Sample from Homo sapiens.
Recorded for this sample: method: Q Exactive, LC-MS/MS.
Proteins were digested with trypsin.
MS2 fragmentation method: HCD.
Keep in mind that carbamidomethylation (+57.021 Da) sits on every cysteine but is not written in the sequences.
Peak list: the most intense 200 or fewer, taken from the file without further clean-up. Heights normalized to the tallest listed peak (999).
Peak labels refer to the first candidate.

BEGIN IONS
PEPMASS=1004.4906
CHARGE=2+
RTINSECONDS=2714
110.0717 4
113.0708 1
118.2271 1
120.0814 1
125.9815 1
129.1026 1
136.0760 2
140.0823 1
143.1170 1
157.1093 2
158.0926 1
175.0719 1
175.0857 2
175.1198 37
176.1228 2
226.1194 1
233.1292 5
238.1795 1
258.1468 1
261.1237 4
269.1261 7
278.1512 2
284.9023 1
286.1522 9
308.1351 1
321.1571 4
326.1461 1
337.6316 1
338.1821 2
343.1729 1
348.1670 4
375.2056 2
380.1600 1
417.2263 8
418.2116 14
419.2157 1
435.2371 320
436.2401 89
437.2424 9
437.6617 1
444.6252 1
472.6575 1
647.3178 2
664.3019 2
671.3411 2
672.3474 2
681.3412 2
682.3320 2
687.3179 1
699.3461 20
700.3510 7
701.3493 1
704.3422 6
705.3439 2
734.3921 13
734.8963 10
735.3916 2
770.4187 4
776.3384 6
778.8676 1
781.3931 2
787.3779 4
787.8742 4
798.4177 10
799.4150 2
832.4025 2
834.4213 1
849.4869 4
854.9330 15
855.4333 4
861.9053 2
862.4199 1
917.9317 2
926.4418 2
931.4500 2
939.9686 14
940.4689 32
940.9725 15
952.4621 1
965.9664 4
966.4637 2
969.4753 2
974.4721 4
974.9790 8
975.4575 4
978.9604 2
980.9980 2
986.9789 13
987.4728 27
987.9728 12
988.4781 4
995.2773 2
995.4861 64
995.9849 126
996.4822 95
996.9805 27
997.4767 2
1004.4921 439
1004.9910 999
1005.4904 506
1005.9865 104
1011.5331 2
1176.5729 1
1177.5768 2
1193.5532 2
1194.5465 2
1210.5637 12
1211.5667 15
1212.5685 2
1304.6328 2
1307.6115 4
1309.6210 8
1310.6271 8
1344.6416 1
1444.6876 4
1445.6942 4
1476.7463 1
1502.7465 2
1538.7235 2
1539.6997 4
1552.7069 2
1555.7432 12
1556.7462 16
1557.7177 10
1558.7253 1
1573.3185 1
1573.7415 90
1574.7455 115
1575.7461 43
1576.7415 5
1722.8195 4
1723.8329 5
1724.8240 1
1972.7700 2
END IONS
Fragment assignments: 175.1198 y1 +R | 338.1821 y2 +Y | 435.2371 y3 +P | 647.3178 y5 +PD | 704.3422 y6 +G | 832.4025 y7 +Q | 1210.5637 y11 | 1722.8195 y17 | 939.9686 y18^2+ +R | 286.1522 b2 +ER | 343.1729 b3 +G | 699.3461 b7 | 798.4177 b8 +V | 1176.5729 b12 | 1304.6328 b13 +Q | 681.3412 b14^2+ +G | 1573.7415 b16 +PD | 787.3779 b16^2+ | 157.1093 y1-H2O | 158.0926 y1-NH3 | 321.1571 y2-NH3 | 417.2263 y3-H2O | 418.2116 y3-NH3 | 687.3179 y6-NH3 | 931.4500 y18-NH3^2+ | 269.1261 b2-NH3 | 326.1461 b3-NH3 | 781.3931 b8-NH3 | 1344.6416 b14-NH3 | 1555.7432 b16-H2O | 778.8676 b16-NH3^2+ | 770.4187 a8 | 995.4861 precursor-H2O^2+ | 995.9849 precursor-NH3^2+ | 1004.4921 precursor^2+ | 233.1292 internal PY-CO | 261.1237 internal PY | 110.0717 immonium H | 136.0760 immonium Y | 176.1228 y1 13C | 419.2157 y3-NH3 13C | 436.2401 y3 13C | 437.2424 y3 13C2 | 700.3510 b7 13C | 701.3493 b7 13C2 | 705.3439 y6 13C | 787.8742 b16^2+ 13C | 799.4150 b8 13C | 996.4822 precursor-NH3^2+ 13C | 996.9805 precursor-NH3^2+ 13C2 | 997.4767 precursor-NH3^2+ 13C3 | 1004.9910 precursor^2+ 13C | 1005.4904 precursor^2+ 13C2 | 1005.9865 precursor^2+ 13C3 | 1211.5667 y11 13C | 1212.5685 y11 13C2 | 1556.7462 b16-H2O 13C | 1574.7455 b16 13C | 1575.7461 b16 13C2 | 1576.7415 b16 13C3 | 1723.8329 y17 13C | 1724.8240 y17 13C2
Peptide candidates:
  ERGLGGEVPGSHQGPDPYR	highly likely
Monoisotopic mass: 2006.9559 Da
Matched intensity: 92%
Bond coverage: 11 of 18
Source protein: Transmembrane protein 205 (TMEM205, Q6UW68)
Position in protein: 123-141
Species: Homo sapiens